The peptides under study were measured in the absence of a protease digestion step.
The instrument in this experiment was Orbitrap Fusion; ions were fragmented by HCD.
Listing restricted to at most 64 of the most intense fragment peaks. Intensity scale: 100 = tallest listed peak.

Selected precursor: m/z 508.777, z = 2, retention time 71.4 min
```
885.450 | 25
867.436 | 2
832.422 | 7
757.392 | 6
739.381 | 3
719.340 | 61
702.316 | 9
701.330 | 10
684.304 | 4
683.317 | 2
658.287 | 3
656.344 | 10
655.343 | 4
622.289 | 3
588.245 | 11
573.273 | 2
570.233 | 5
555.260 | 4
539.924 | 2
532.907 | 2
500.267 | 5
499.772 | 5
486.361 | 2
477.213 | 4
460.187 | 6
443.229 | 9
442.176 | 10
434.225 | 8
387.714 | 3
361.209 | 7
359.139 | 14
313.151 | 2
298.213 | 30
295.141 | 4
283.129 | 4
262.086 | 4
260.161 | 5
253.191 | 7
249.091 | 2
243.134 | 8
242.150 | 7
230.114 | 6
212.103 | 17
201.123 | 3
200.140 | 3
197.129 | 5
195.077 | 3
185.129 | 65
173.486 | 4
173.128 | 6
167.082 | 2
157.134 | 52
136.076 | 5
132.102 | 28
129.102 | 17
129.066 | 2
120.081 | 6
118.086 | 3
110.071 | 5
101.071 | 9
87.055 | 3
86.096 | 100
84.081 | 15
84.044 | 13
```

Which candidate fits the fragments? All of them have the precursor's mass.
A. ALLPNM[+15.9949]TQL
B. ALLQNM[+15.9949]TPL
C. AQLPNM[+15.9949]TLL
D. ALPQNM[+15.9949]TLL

Answer A: ALLPNM[+15.9949]TQL. Ion types: b and y; matched: 11 for A, 6 for B, 2 for C and 4 for D.

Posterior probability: 0.99
Peak identities: 132.102 -> y_1+, 260.161 -> y_2+, 361.209 -> y_3+, 622.289 -> y_5+, 719.340 -> y_6+, 832.422 -> y_7+, 185.129 -> b_2+, 298.213 -> b_3+, 656.344 -> b_6+, 757.392 -> b_7+, 885.450 -> b_8+, 242.150 -> y_2-H2O+, 243.134 -> y_2-NH3+, 655.343 -> y_6-CH4SO+, 701.330 -> y_6-H2O+, 702.316 -> y_6-NH3+, 739.381 -> b_7-H2O+, 867.436 -> b_8-H2O+, 157.134 -> a_2+, 499.772 -> p-H2O++, 500.267 -> p-NH3++, 212.103 -> int. PN, 230.114 -> int. TQ, 249.091 -> int. M[+15.9949]T, 262.086 -> int. NM[+15.9949], 359.139 -> int. PNM[+15.9949], 460.187 -> int. PNM[+15.9949]T, 588.245 -> int. PNM[+15.9949]TQ, 84.044 -> imm Q-NH3, 86.096 -> imm L/I, 87.055 -> imm N, 101.071 -> imm Q